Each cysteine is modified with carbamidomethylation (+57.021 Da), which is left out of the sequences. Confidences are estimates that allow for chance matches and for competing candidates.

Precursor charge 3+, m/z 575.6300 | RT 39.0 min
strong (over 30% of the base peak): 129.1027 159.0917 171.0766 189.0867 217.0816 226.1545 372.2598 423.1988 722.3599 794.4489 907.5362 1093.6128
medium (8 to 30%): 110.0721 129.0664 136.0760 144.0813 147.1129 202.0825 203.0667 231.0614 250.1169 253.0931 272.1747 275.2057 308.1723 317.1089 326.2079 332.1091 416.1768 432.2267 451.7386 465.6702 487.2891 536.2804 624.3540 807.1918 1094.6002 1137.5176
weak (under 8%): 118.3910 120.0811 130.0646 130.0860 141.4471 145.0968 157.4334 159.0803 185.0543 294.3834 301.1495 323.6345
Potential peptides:
  TDDSNVWIGLHDPKK	90%
Theoretical neutral mass: 1723.8529 Da | Bond coverage: 9 of 14 | Protein: Lithostathine-1-beta (REG1B, P48304) | Species: Homo sapiens | Residues the ladder does not order: T1-D2, S4-V6, G9-H11
Labelled peaks: 110.0721: Imm-H, 129.1027: y1-H2O, 130.0860: y1-NH3, 147.1129: y1, 159.0917: Imm-W, 185.0543: internal DS-H2O, 189.0867: a2, 202.0825: internal SN, 203.0667: internal DS, 217.0816: b2, 226.1545: internal PK, 231.0614: internal DD, 253.0931: internal HD, 275.2057: y2, 301.1495: internal SNV, 308.1723: internal GLH, 317.1089: internal DSN, 332.1091: b3, 372.2598: y3, 416.1768: internal DSNV, 423.1988: internal GLHD, 487.2891: y4, 794.4489: y7, 907.5362: y8, 1093.6128: y9

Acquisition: Origin (species): Homo sapiens. Fragmentation was done with HCD.